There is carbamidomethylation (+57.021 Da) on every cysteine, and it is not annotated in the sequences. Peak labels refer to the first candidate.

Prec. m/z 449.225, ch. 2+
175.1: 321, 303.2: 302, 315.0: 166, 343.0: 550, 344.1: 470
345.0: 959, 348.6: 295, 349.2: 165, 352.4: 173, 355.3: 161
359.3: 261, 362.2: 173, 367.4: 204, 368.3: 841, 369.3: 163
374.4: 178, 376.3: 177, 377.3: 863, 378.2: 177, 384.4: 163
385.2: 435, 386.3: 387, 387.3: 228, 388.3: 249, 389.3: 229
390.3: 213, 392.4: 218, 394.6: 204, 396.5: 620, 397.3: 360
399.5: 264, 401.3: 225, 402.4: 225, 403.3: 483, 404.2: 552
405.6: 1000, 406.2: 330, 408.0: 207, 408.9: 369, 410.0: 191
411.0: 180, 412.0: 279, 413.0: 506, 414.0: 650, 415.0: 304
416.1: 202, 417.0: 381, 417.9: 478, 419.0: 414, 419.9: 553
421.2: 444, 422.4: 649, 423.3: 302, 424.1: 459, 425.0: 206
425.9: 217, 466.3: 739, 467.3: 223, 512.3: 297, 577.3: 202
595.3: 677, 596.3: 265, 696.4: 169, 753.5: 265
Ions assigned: 175.1 y1 +R, 466.3 y3 +YK, 595.3 y4 +E, 696.4 y5 +T, 753.5 y6 +G, 377.3 y6++, 303.2 y2 or b4, 577.3 b6-H2O or y4-H2O, 467.3 y3 iso1, 596.3 y4 iso1
Proposed peptide: SGGTEYKR
Confidence: almost certain, 99%
Modifications: none | Chemical formula: C37H60N12O14 | Matched intensity: 18% | Taxon: Trypanosoma cruzi

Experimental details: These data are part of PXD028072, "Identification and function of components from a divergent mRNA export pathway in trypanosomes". The sample is from Trypanosoma cruzi Dm28c. The protease used was trypsin. Analysis was carried out on LTQ Orbitrap XL ETD. Fragments were measured at unit resolution, so match them within 0.5 m/z.